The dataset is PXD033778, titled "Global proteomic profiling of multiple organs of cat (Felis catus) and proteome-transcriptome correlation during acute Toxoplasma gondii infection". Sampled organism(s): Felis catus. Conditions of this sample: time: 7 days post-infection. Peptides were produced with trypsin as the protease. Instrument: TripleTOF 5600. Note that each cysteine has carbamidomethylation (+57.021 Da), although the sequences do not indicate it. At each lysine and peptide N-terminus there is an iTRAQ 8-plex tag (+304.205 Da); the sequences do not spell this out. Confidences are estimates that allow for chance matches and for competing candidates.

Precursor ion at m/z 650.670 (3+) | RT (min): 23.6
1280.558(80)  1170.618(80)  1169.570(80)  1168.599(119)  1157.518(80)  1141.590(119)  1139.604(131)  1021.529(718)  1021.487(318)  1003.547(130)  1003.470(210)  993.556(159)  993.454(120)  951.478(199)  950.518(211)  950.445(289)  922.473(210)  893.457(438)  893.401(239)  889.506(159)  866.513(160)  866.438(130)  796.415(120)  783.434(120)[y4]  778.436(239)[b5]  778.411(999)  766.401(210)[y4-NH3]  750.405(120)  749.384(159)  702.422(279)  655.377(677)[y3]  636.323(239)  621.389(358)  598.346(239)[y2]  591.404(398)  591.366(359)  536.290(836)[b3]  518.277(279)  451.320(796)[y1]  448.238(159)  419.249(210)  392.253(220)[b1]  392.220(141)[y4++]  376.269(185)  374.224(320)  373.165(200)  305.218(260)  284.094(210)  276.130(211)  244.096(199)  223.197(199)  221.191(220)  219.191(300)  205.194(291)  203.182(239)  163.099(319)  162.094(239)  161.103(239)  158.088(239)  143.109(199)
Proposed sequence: SSGIENGAFQGM[+15.9949]K [secure, 99%]
Modifications: oxidation on M12 | Chemical formula: C69[13C]14H136N22[15N]2O27S | Theoretical neutral mass: 1949.0138 Da | Share of listed intensity explained: 22% | From protein: Decorin (DCN, A0ABI7XAI6) | Position in protein: 189-201 | Taxon: Felis catus